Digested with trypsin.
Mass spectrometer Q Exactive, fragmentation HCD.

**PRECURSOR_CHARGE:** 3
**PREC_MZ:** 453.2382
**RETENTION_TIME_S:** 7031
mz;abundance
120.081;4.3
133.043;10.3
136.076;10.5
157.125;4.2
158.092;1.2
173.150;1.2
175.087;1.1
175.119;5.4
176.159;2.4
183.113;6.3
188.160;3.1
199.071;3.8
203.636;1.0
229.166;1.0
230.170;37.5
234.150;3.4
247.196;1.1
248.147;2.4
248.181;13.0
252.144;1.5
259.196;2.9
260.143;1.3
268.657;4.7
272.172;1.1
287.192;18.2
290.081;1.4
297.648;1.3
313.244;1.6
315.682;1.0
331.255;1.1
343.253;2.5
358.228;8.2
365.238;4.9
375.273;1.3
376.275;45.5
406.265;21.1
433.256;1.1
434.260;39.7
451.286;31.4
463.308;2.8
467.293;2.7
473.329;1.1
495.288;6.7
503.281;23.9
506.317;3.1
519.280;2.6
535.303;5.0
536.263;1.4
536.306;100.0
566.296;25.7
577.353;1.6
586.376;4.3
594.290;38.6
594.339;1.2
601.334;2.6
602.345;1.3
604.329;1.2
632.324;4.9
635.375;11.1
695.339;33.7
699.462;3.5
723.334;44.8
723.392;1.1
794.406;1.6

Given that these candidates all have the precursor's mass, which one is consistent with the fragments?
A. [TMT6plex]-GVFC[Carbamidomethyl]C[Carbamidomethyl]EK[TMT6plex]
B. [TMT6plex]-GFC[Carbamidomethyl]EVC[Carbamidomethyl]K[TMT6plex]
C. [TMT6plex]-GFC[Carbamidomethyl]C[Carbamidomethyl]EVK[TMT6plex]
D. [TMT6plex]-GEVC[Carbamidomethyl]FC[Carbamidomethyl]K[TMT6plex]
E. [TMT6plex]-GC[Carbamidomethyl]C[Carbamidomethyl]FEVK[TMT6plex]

The answer is B. b and y ions matched: 3 for A, 9 for B, 5 for C, 5 for D and 3 for E.

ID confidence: confident
Peak annotations:
120.081 imm F
133.043 imm C(cam)
230.170 cleaved tag
259.196 a1
260.143 y2-17^2
268.657 y2^2
287.192 b1
290.081 internal C[Carbamidomethyl]E
376.275 y1
406.265 a2
434.260 b2
519.280 y2-17
536.263 y6^2
536.306 y2
566.296 a3
594.290 b3
635.375 y3
695.339 a4
723.334 b4